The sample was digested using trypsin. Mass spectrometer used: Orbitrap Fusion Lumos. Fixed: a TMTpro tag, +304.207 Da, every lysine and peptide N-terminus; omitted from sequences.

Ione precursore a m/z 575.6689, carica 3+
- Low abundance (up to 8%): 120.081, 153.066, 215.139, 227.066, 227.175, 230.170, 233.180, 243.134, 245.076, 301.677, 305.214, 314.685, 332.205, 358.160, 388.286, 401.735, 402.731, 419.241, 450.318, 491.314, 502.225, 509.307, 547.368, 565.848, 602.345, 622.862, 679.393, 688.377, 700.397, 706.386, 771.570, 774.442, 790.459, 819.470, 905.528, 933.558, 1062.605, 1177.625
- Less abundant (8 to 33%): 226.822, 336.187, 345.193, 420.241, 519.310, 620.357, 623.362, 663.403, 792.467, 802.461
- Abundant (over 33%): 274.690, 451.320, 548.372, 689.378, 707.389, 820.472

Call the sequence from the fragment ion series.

Neutral mass 1723.985 Da (precursor m/z 575.6689, 3+).

y series, read from the C-terminus, starting from water plus a proton (19.018):
y1 451.320: +432.302 = K(+304.21)
y2 548.372: +97.052 = P
y3 663.403: +115.031 = D
y5 905.528: +242.125 = a gap consistent with E + L/I
Subtract the last y ion from the whole peptide (MH+): 819.46 = an unassigned stretch

b-ion series, N-terminus onward, starting at 1.007 (a proton):
b1 420.241: +419.234 = D with the terminal +304.21
b2 519.310: +99.069 = V
b3 620.357: +101.047 = T
b4 707.389: +87.032 = S
b5 820.472: +113.083 = L/I
b6 933.558: +113.086 = L/I
b7 1062.605: +129.047 = E
b8 1177.625: +115.020 = D
From the last b ion up to MH+ less water: 529.36 = a gap consistent with K(+304.21) + P

Match = DVTSLLEDPK, mass (calc.) = 1723.985 Da. Telling L from I takes more than these masses.

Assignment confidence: high
Ions assigned:
215.139 int LE-CO
227.066 int ED-H2O
227.175 int LL
243.134 int LE
245.076 int ED
274.690 y2²⁺
305.214 cleaved tag
332.205 y3²⁺
358.160 int LED
420.241 b1
451.320 y1
491.314 a2
519.310 b2
548.372 y2
602.345 b3-H2O
620.357 b3
663.403 y3
679.393 a4
689.378 b4-H2O
707.389 b4
802.461 b5-H2O
820.472 b5
905.528 y5
933.558 b6
1062.605 b7
1177.625 b8